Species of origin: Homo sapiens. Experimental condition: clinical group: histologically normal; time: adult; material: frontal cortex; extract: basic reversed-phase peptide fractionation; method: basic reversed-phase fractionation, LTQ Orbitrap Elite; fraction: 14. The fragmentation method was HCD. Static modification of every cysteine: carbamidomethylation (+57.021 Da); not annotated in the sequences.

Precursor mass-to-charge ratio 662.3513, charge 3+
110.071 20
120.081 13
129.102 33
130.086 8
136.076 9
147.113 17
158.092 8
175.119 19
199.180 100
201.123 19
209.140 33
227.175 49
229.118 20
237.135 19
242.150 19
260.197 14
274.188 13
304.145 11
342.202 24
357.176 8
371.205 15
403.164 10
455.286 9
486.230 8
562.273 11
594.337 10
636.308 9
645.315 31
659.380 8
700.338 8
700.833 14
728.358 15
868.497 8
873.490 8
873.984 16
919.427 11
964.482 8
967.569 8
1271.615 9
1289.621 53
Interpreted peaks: a2 = 199.18, y12 = 1289.62, b2 = 227.18, y1-H2O = 129.10, internal-HV-CO = 209.14, y12²⁺ = 645.32, internal-ILD = 342.20, imm(H) = 110.07, internal-LD = 229.12, internal-LD-CO = 201.12, internal-HV = 237.14, internal-IQ = 242.15, y1 = 147.11, y6 = 728.36, y3 = 371.21, y13-NH3²⁺ = 700.83, internal-PGGNHV = 562.27, y12-H2O²⁺ = 636.31, b4 = 455.29, y12-H2O = 1271.62, internal-DIQ = 357.18, y8 = 964.48, y4 = 486.23, y13-H2O²⁺ = 700.34, y1-NH3 = 130.09
Peptide candidates:
- IILDIQPGGNHVIEDSHK, probability 0.90
Theoretical neutral mass: 1984.0378 Da
Explained intensity: 77%
Bond coverage: 8 of 17
Species: Homo sapiens
Neutral mass: 1984.032 Da
Stretches of unproven order: L3-D4, I5-Q6, P7-N10, H11-V12, I13-E14, S16-H17